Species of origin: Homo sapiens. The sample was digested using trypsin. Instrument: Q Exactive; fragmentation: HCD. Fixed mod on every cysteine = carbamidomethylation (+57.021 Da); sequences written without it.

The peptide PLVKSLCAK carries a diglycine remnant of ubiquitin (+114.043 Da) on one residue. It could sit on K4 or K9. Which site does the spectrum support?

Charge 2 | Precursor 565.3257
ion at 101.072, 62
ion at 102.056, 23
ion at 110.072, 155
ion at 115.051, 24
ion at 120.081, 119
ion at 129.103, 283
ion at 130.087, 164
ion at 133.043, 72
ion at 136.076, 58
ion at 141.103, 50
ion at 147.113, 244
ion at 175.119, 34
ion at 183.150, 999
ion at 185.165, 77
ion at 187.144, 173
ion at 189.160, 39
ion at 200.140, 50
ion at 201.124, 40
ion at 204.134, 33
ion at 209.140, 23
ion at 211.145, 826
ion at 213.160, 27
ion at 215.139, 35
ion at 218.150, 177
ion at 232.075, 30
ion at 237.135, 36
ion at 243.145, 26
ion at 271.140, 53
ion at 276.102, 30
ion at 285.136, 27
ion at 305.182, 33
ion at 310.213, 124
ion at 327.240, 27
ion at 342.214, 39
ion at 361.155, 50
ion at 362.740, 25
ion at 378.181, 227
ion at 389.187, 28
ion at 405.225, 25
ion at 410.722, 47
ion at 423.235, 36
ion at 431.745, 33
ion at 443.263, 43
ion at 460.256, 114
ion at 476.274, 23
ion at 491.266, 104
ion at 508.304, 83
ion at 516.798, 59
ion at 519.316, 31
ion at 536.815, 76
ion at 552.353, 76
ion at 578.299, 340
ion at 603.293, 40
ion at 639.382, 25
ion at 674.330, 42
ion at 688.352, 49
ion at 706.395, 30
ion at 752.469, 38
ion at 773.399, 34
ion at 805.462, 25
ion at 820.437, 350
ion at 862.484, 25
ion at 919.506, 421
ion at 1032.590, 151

Modification site K4, peptide PLVK[+114.0429]SLCAK. Ion evidence (y1+ at 147.113, y3+ at 378.181 and y5+ at 578.299) fits K4, not K9.

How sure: secure
Labelled peaks: a2+ = 183.150 | b2+ = 211.145 | y7+ = 919.506 | y6+ = 820.437 | y5+ = 578.299 | y1-H2O+ = 129.103 | y1+ = 147.113 | y3+ = 378.181 | y2+ = 218.150 | y1-NH3+ = 130.087 | y8+ = 1032.590 | b3+ = 310.213 | y7++ = 460.256 | y4+ = 491.266 | int. LV-CO = 185.165 | b4+ = 552.353 | imm(C(cam)) = 133.043 | y8++ = 516.798 | y2-H2O+ = 200.140 | y3-NH3+ = 361.155 | y6++ = 410.722 | int. K[+114.0429]SL = 443.263 | int. K[+114.0429]SLC = 603.293 | y2-NH3+ = 201.124 | int. VK[+114.0429] = 342.214 | b6+ = 752.469 | int. CA = 232.075 | int. LV = 213.160 | b5+ = 639.382